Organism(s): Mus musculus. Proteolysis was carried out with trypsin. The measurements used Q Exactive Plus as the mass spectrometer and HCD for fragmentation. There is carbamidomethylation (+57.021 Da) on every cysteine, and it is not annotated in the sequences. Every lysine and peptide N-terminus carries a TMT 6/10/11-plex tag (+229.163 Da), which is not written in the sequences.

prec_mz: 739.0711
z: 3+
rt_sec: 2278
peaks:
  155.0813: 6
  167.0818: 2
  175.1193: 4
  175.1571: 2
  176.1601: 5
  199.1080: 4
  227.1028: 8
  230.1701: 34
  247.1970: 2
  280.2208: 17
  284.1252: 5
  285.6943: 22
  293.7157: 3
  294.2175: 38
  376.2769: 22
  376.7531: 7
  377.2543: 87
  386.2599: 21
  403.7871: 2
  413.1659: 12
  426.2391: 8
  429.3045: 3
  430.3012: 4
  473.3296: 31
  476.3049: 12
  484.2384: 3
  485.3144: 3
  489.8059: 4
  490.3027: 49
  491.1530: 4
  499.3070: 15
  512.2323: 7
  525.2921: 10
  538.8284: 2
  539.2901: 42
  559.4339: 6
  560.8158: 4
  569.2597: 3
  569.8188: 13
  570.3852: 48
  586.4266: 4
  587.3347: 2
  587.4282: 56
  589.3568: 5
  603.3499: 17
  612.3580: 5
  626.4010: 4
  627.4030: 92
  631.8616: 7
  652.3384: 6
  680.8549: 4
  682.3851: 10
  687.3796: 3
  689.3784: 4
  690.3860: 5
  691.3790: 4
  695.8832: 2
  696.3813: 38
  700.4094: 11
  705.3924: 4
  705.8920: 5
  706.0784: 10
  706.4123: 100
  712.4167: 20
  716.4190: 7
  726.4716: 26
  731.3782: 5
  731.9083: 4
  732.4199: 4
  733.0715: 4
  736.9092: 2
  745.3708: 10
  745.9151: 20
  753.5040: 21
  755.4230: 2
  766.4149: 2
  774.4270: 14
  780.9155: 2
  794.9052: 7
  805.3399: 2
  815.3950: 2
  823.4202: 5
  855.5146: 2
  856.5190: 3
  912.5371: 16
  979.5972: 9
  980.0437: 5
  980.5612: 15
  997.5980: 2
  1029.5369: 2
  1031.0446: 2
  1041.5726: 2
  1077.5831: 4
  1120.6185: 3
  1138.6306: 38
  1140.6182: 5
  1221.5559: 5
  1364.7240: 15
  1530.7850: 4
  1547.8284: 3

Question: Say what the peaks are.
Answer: y1 = 376.28 | y2 = 473.33 | y3 = 570.39 | y3^2 = 285.69 | y4 = 627.40 | y5 = 726.47 | y6 = 855.51 | y7 = 912.54 | y8 = 1041.57 | y9 = 1138.63 | y9^2 = 569.82 | y11 = 1364.72 | b1 = 587.43 | b1^2 = 294.22 | b3^2 = 426.24 | b5 = 1077.58 | b5^2 = 539.29 | b7^2 = 652.34 | b8^2 = 680.85 | b9^2 = 745.37 | b10^2 = 794.91 | b11^2 = 823.42 | y9-H2O = 1120.62 | y9-H2O^2 = 560.82 | b3-H3PO4 = 753.50 | b3-H3PO4^2 = 377.25 | b5-H3PO4 = 979.60 | b5-H3PO4^2 = 490.30 | b6-H3PO4^2 = 538.83 | b7-H3PO4^2 = 603.35 | b8-H3PO4^2 = 631.86 | b9-H3PO4^2 = 696.38 | b10-H3PO4^2 = 745.92 | b11-H3PO4^2 = 774.43 | a1 = 559.43 | precursor-H3PO4^3 = 706.41 | precursor-H2O^3 = 733.07 | int GP = 155.08 | int PE-CO = 199.11 | int PE = 227.10 | int PEG = 284.13 | int EPEG = 413.17 | int PS[+79.9663]PE = 491.15 | int PEGEV = 512.23 | int PEGEVG = 569.26 | tag ion = 230.17

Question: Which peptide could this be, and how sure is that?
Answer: KPS[+79.9663]PEPEGEVGPPK (0.99)

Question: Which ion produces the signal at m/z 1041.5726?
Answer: The signal at m/z 1041.5726 corresponds to y8, namely the last 8 residues (EGEVGPPK), charge 1+.

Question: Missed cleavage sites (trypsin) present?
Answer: There are none.

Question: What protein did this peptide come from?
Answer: Interferon regulatory factor 2-binding protein 2 (Irf2bp2, E9Q1P8), residues 341 to 354.

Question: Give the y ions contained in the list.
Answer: y1, y2, y3, y4, y5, y6, y7, y8, y9 and y11.